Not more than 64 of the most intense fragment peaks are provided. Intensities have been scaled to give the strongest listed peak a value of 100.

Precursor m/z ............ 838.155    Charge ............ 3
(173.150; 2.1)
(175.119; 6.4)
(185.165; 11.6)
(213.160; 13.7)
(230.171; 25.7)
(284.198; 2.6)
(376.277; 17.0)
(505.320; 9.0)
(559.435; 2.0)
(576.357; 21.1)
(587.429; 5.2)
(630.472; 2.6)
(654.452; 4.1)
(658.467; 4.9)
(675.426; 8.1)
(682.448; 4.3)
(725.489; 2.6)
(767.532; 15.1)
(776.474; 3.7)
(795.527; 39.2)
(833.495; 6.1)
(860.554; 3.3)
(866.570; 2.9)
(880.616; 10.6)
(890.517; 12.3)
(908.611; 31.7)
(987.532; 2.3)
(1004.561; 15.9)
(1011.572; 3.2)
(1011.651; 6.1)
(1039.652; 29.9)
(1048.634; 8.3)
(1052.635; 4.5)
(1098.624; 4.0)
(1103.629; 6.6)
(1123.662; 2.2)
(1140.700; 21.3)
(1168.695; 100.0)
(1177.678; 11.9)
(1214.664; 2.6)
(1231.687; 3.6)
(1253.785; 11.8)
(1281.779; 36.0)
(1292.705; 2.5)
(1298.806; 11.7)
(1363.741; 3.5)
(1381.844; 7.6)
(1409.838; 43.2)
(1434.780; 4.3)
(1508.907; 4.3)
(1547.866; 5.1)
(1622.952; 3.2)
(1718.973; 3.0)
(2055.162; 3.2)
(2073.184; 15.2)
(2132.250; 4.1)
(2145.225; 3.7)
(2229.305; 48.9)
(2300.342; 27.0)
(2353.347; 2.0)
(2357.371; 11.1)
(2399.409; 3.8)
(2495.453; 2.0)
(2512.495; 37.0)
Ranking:
1) [TMT6plex]-K[TMT6plex]AHLMEIQVNGGTVAEK[TMT6plex] (prob. 99%)
Formula: C102[13C]12H193N26[15N]3O31S; Theoretical neutral mass: 2511.4452 Da; From protein: Large ribosomal subunit protein uL3 (RPL3, P39023); Species: Homo sapiens
Fragment ions: cleaved tag at 230.17, y1 at 376.28, y2 at 505.32, a1 at 559.44, y3 at 576.36, b1 at 587.43, a2 at 630.47, b2 at 658.47, y4 at 675.43, a3 at 767.53, y5 at 776.47, b3 at 795.53, y6 at 833.50, a4 at 880.62, y7 at 890.52, b4 at 908.61, y8-NH3 at 987.53, y8 at 1004.56, a5 at 1011.65, b5 at 1039.65, y9 at 1103.63, a6 at 1140.70, b6 at 1168.70, y10-NH3 at 1214.66, y10 at 1231.69, a7 at 1253.79, b7 at 1281.78, a8 at 1381.84, b8 at 1409.84, b9 at 1508.91, b10 at 1622.95, b12-H2O at 1718.97

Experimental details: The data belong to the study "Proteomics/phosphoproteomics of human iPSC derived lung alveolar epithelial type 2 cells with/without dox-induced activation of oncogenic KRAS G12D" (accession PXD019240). The sample analysed here came from Homo sapiens. The sample: strain: iPSC line with NKX2-1 GFP and SFTPC tdTomato reporters; material: iPSC-derived alveolar epithelial type 2 cells; genotype: doxycycline-inducible KRAS G12D in AAVS1; extract: whole proteome; tmt mix: doxycycline vs vehicle. Digest: trypsin. Mass spectrometer used: Q Exactive HF-X. Fragment peaks have been charge-reduced to 1+ wherever their charge could be determined.